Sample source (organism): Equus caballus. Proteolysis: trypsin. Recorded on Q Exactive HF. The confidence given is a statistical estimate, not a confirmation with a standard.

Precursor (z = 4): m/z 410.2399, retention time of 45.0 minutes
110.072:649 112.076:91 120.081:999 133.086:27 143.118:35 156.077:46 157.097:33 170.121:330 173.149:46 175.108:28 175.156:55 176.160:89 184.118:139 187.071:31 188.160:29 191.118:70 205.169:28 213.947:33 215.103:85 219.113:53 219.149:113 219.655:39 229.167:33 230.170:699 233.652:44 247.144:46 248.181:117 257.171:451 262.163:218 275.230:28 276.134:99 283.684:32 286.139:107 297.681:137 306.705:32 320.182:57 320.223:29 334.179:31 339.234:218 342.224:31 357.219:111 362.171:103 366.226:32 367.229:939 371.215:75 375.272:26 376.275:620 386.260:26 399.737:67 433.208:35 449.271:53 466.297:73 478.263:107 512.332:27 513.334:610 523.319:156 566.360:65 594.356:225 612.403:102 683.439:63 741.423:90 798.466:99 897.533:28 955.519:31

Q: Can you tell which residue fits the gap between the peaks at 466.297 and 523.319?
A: They sit 57.022 apart, and that matches glycine (G) (residue mass 57.021).

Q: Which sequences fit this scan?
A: (tmt)-HVGAFVDAVHK(tmt) (99%)

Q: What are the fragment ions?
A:
H immonium 110.07
F immonium 120.08
int VG 157.10
b1++ 184.12
int DA 187.07
int AF-CO 191.12
int VD 215.10
int AF 219.11
int FV-CO 219.15
cleaved tag 230.17
b2++ 233.65
int FV 247.14
y2++ 257.17
b3++ 262.16
int GAF 276.13
int VDA 286.14
b4++ 297.68
y3++ 306.71
a1 339.23
y4++ 342.22
int FVD 362.17
b1 367.23
b5++ 371.22
y1 376.28
y5++ 399.74
int AFVD 433.21
y6++ 449.27
b2 466.30
b7++ 478.26
y2 513.33
b3 523.32
a4 566.36
b4 594.36
y3 612.40
y4 683.44
b5 741.42
y5 798.47
y6 897.53
b7 955.52

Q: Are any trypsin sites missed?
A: There are none.